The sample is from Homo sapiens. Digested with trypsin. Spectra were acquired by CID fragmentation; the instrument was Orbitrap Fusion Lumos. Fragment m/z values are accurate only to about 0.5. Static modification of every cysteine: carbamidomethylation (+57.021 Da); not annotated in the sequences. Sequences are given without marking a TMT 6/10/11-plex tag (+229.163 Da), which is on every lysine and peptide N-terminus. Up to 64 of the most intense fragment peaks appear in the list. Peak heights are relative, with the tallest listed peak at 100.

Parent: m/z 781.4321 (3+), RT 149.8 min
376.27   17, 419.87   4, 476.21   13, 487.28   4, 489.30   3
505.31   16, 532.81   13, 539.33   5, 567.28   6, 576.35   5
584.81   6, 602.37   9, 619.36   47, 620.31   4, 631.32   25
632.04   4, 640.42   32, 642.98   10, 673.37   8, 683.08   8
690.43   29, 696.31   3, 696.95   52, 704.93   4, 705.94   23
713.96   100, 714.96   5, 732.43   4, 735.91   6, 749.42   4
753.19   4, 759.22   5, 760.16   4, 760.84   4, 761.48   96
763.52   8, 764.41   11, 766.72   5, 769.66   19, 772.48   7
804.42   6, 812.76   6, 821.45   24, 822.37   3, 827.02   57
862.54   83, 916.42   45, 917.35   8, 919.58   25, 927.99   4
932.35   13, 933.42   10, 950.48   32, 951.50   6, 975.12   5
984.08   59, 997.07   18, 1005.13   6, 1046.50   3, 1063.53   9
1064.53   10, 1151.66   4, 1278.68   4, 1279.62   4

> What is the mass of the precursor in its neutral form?
It is 2341.274 Da, since (m/z − 1.00728) × 3 gives that value.

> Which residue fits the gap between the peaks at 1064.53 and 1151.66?
The residue matching the gap of 87.13 is serine (S), residue mass 87.03.

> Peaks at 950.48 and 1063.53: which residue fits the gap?
Between the peaks lies a gap of 113.05, matching leucine or isoleucine (L/I), for which the residue mass is 113.08.

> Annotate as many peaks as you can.
376.27 -> y1 | 505.31 -> y2 | 619.36 -> y3 | 690.43 -> y4 | 821.45 -> y5 | 950.48 -> y6 | 1063.53 -> y7 | 1278.68 -> y9 | 696.31 -> y10++ | 419.87 -> b5++ | 1064.53 -> b7 | 1151.66 -> b8 | 576.35 -> b8++ | 761.48 -> b11++ | 827.02 -> b12++ | 862.54 -> b13++ | 919.58 -> b14++ | 984.08 -> b15++ | 487.28 -> y2-H2O | 602.37 -> y3-NH3 | 673.37 -> y4-NH3 | 804.42 -> y5-NH3 | 476.21 -> b6++ or y6++ | 932.35 -> y14++ or y6-H2O | 620.31 -> y3 iso1 | 822.37 -> y5 iso1

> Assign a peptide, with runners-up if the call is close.
LHTQELLSQLEMANEK
Probability correct: 99%
Next best: none

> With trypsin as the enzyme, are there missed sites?
No missed cleavages.